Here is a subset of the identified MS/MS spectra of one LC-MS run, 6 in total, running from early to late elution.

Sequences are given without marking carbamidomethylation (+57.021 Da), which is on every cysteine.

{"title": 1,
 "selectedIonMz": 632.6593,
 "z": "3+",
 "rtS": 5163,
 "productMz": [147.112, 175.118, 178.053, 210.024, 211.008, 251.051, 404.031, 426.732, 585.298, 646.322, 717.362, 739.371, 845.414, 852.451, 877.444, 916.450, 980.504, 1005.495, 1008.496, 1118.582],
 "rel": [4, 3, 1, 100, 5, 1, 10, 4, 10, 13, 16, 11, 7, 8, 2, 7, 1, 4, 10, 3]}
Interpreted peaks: 175.118 y1 +R; 646.322 y6; 717.362 y7 +A; 845.414 y8 +Q; 916.450 y9 +A; 585.298 b5; 739.371 b7 +PG; 852.451 b8 +L; 426.732 b8 2+; 980.504 b9 +Q
ID: GREELPGLQAQASQANAR
Chance of being right: 0.90
Other contenders: none found
Theoretical neutral mass: 1894.9609 Da; Error: -2.6 ppm; Explained intensity: 36%; Protein's organism: Pseudomonas putida; Neutral mass: 1894.956 Da

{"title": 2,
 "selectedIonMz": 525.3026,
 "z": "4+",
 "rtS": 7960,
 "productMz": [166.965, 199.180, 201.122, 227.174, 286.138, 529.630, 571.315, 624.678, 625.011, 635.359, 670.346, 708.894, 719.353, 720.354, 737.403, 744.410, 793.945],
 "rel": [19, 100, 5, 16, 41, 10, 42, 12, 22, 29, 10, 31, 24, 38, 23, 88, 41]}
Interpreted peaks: 737.403 y6; 571.315 y10 2+; 635.359 y11 2+ +K; 708.894 y12 2+ +F; 744.410 y13 2+ +A; 793.945 y14 2+ +V; 529.630 y14 3+; 624.678 y17 3+ +ADV; 227.174 b2 +LI; 199.180 a2; 286.138 int(ADV); 625.011 y17 3+ 13C
ID: LIADVVAFKGPHINHLTPR
Chance of being right: 0.90
Other contenders: none found
Theoretical neutral mass: 2097.1847 Da; Error: -1.6 ppm; Explained intensity: 83%; Protein's organism: Pseudomonas putida; Neutral mass: 2097.181 Da

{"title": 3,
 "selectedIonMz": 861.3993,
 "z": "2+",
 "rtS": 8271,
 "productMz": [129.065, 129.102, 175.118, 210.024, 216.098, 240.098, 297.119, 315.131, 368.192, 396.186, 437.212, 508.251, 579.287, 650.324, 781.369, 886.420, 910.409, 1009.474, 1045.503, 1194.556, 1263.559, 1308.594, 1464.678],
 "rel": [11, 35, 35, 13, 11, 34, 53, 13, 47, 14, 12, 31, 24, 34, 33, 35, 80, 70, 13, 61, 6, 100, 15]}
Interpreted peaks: 175.118 y1 +R; 437.212 y3 +FD; 508.251 y4 +A; 579.287 y5 +A; 650.324 y6 +A; 781.369 y7 +M; 910.409 y8 +E; 1009.474 y9 +V; 1194.556 y11 +GQ; 1308.594 y12 +N; 1464.678 y14 +GV; 315.131 b3 +EQG; 240.098 b2-H2O; 297.119 b3-H2O; 396.186 b4-H2O
ID: EQGVNGQVEMAAAFDR
Chance of being right: 0.99
Other contenders: none found
Theoretical neutral mass: 1720.7839 Da; Error: +0.1 ppm; Explained intensity: 78%; Protein's organism: Pseudomonas putida; Neutral mass: 1720.784 Da

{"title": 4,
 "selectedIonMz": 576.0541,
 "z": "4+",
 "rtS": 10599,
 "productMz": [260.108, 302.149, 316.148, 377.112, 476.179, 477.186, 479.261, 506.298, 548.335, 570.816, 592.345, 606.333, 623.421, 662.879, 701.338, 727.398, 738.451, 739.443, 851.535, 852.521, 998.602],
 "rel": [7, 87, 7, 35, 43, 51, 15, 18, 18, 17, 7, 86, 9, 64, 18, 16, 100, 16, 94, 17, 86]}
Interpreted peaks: 506.298 y8 2+; 570.816 y9 2+ +E; 606.333 y10 2+ +A; 662.879 y11 2+ +L; 727.398 y12 2+ +E; 701.338 b7
ID: KALSEGDFELAEHLLGRPYR
Chance of being right: 0.90
Other contenders: none found
Theoretical neutral mass: 2300.1913 Da; Error: -1.8 ppm; Explained intensity: 27%; Protein's organism: Pseudomonas putida; Neutral mass: 2300.187 Da

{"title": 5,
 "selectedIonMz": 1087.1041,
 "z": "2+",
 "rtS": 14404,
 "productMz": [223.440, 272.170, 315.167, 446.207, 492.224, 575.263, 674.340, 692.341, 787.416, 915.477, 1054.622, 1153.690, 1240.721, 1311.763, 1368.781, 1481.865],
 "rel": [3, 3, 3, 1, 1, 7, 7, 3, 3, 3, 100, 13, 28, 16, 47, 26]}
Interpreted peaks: 1054.622 y10; 1153.690 y11 +V; 1240.721 y12 +S; 1311.763 y13 +A; 1368.781 y14 +G; 1481.865 y15 +L; 315.167 b3 +TVN; 446.207 b4 +M; 692.341 b6 +FV; 575.263 b5-H2O; 787.416 b7-H2O; 915.477 b9-H2O; 492.224 int(VNMF)
ID: TVNMFVLGASVPAPLSITISR
Chance of being right: 0.90
Other contenders: none found
Theoretical neutral mass: 2172.1977 Da; Error: -1.8 ppm; Explained intensity: 95%; Protein's organism: Pseudomonas putida; Neutral mass: 2172.194 Da

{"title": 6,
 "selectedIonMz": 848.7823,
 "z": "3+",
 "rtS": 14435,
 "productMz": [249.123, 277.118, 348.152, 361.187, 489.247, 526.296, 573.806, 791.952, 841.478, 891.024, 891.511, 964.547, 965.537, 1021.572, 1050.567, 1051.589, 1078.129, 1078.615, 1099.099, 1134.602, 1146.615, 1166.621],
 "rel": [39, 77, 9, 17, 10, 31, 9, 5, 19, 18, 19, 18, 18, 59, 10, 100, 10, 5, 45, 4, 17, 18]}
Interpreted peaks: 361.187 y3 +ADR; 1051.589 y10; 526.296 y10 2+; 1166.621 y11 +D; 965.537 y18 2+; 1050.567 y20 2+ +GL; 1099.099 y21 2+ +P; 1134.602 y22 2+ +A; 277.118 b2 +FE; 348.152 b3 +A; 249.123 a2
ID: FEAPGLAIDLTHIDPPALQALADR
Chance of being right: 0.90
Other contenders: none found
Theoretical neutral mass: 2543.3384 Da; Error: -5.2 ppm; Explained intensity: 66%; Protein's organism: Pseudomonas putida; Neutral mass: 2543.325 Da

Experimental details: Sample source (organism): Pseudomonas putida KT2440. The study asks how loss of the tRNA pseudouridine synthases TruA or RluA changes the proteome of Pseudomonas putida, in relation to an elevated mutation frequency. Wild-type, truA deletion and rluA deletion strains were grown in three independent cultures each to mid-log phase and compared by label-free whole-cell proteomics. Experimental condition: strain: PaW85 (KT2440 isogenic); material: whole cells; genotype: truA deletion; medium: M9 glucose + casamino acids; time: mid-log phase. Digestion: trypsin. Instrument for these spectra: LTQ Orbitrap XL.